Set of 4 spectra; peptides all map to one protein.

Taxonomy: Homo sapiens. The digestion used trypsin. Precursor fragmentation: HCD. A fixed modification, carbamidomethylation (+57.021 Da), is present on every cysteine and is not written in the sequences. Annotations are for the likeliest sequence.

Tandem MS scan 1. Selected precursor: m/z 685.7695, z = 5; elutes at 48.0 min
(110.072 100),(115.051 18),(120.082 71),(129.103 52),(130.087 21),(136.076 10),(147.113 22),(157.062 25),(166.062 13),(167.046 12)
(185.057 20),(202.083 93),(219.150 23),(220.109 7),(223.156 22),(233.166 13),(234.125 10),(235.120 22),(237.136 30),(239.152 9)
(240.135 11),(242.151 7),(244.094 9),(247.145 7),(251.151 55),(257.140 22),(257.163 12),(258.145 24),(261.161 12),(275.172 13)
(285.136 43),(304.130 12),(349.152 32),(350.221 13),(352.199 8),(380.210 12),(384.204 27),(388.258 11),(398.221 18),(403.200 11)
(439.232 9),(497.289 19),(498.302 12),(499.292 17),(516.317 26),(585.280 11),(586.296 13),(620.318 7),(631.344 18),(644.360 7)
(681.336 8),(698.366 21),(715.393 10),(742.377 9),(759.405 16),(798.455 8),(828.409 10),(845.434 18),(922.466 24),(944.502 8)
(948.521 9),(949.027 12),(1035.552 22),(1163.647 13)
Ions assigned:
- imm H, 110.072
- imm F, 120.082
- y1-H2O, 129.103
- y1-NH3, 130.087
- imm Y, 136.076
- y1, 147.113
- b2-NH3, 185.057
- b2, 202.083
- internal-FV-CO, 219.150
- internal-HL-CO, 223.156
- internal-LF-CO, 233.166
- internal-PH, 235.120
- internal-VH, 237.136
- internal-QL, 242.151
- internal-QD, 244.094
- internal-FV, 247.145
- internal-HL, 251.151
- internal-HF-CO, 257.140
- y2-H2O, 257.163
- y2-NH3, 258.145
- internal-LF, 261.161
- y2, 275.172
- internal-HF, 285.136
- b3, 349.152
- internal-VHL, 350.221
- internal-TLH, 352.199
- y6++, 380.210
- internal-FVH, 384.204
- y3, 388.258
- internal-HLF, 398.221
- internal-STLH, 439.232
- internal-FVHL, 497.289
- y4-H2O, 498.302
- y4-NH3, 499.292
- y4, 516.317
- b5, 585.280
- internal-PHEQK, 620.318
- y5, 631.344
- b6-NH3, 681.336
- b6, 698.366
- y6-NH3, 742.377
- y6, 759.405
- b7-NH3, 828.409
- b7, 845.434
- y7, 922.466
- b8, 944.502
- y15++, 948.521
- y15++ iso1, 949.027
- y8, 1035.552
- y9, 1163.647
Candidate sequences:
- SNFVHLFVSTLHFPHEQKIKLYQDQLQK [99%]

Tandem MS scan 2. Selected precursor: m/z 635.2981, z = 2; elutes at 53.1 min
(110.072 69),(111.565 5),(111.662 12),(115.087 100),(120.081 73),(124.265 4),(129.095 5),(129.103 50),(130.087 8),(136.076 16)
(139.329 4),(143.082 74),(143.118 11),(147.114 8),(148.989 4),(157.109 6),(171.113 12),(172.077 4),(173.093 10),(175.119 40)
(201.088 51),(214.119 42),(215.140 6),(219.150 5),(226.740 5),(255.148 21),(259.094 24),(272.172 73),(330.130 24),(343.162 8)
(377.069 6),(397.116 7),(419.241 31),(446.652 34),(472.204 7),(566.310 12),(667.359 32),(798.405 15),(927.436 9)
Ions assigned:
- a1, 115.087
- imm F, 120.081
- b1, 143.082
- y1-H2O, 157.109
- internal-AE-CO, 173.093
- y1, 175.119
- internal-AE, 201.088
- b2, 214.119
- y2-NH3, 255.148
- internal-EE, 259.094
- y2, 272.172
- internal-AEE, 330.130
- b3, 343.162
- y3, 419.241
- b4, 472.204
- y4, 566.310
- y5, 667.359
- y6, 798.405
- y7, 927.436
Candidate sequences:
- (carb)-VAEEMTFFPR [99%]

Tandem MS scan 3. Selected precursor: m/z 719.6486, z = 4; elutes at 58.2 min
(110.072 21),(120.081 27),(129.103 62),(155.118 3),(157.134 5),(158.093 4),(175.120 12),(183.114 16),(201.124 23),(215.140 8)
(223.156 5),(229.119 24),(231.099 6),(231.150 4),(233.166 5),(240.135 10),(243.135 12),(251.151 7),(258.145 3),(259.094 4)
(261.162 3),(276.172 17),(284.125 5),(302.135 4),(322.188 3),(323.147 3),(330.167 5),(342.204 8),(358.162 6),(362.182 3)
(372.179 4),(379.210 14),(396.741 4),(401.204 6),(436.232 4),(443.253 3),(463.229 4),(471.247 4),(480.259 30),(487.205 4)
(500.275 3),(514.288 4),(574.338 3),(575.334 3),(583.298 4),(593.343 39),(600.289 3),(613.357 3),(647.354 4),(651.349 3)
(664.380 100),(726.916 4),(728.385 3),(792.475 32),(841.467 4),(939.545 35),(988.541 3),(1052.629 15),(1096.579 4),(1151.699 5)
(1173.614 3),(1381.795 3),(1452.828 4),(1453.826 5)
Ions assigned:
- imm H, 110.072
- imm F, 120.081
- y1-NH3, 158.093
- y1, 175.120
- a2, 201.124
- internal-LT, 215.140
- internal-HL-CO, 223.156
- b2, 229.119
- internal-TE, 231.099
- internal-LF-CO, 233.166
- internal-EK-H2O, 240.135
- internal-LE, 243.135
- internal-HL, 251.151
- internal-EK, 258.145
- internal-EE, 259.094
- internal-LF, 261.162
- internal-FK, 276.172
- internal-ATE-H2O, 284.125
- internal-ATE, 302.135
- y2, 322.188
- internal-GQH, 323.147
- internal-TEV, 330.167
- b3, 342.204
- internal-DLE, 358.162
- y3-NH3, 362.182
- internal-LEE, 372.179
- y3, 379.210
- y7++, 396.741
- internal-ATEV, 401.204
- internal-GQHL, 436.232
- a4, 443.253
- y4-NH3, 463.229
- b4, 471.247
- y4, 480.259
- internal-DLEE, 487.205
- internal-LEEK, 500.275
- y5-H2O, 575.334
- y5, 593.343
- b5, 600.289
- y6-NH3, 647.354
- y6, 664.380
- y13++, 726.916
- b6, 728.385
- y7, 792.475
- b7, 841.467
- y8, 939.545
- b8, 988.541
- y9, 1052.629
- y10, 1151.699
- b10, 1173.614
- y12, 1381.795
- y13, 1452.828
- y13 iso1, 1453.826
Candidate sequences:
- LDLEEKLFGQHLATEVIFKALTGFR [99%]

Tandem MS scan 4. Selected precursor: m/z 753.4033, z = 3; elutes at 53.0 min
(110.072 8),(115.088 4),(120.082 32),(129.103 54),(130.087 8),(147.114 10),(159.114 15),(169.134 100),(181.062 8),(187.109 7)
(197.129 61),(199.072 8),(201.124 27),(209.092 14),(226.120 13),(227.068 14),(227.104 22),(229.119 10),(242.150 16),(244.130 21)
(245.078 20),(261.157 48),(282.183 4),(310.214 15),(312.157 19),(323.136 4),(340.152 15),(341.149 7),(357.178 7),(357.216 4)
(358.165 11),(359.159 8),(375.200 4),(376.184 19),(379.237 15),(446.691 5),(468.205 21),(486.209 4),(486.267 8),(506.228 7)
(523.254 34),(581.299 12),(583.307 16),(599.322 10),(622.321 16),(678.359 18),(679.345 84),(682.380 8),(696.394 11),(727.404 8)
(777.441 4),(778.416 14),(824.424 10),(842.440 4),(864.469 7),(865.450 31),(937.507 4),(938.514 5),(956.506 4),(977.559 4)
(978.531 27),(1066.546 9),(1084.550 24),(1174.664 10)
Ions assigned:
- imm F, 120.082
- y1-H2O, 129.103
- y1-NH3, 130.087
- y1, 147.114
- internal-SV-CO, 159.114
- internal-PV-CO, 169.134
- internal-SV, 187.109
- internal-PV, 197.129
- internal-LS, 201.124
- internal-EP-H2O, 209.092
- b2-H2O, 227.068
- internal-EP, 227.104
- internal-DI, 229.119
- internal-IQ, 242.150
- y2-NH3, 244.130
- b2, 245.078
- y2, 261.157
- internal-PVL, 310.214
- b3-H2O, 340.152
- internal-DIQ, 357.178
- internal-LKD, 357.216
- b3, 358.165
- y3-NH3, 359.159
- y3, 376.184
- b4-H2O, 468.205
- y4-NH3, 506.228
- y4, 523.254
- b5-H2O, 581.299
- y5, 622.321
- y6, 679.345
- b6, 727.404
- y7, 778.416
- b7-H2O, 824.424
- b7, 842.440
- y8, 865.450
- b8-H2O, 937.507
- b8-H2O iso1, 938.514
- y9, 978.531
- b9-H2O, 1066.546
- b9, 1084.550
- y11, 1174.664
Candidate sequences:
- EDIQLKDLEPVLSVGVFN(deam)NK [95%]

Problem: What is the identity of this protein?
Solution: Torsin-1B (TOR1B, O14657).

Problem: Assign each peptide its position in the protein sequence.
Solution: LDLEEKLFGQHLATEVIFKALTGFR (70-94), SNFVHLFVSTLHFPHEQKIKLYQDQLQK (133-160), EDIQLKDLEPVLSVGVFNNK (236-255), VAEEMTFFPR (307-316).

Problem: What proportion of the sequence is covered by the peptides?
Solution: Of the 336 residues in the protein, the peptides cover 83, or 25%.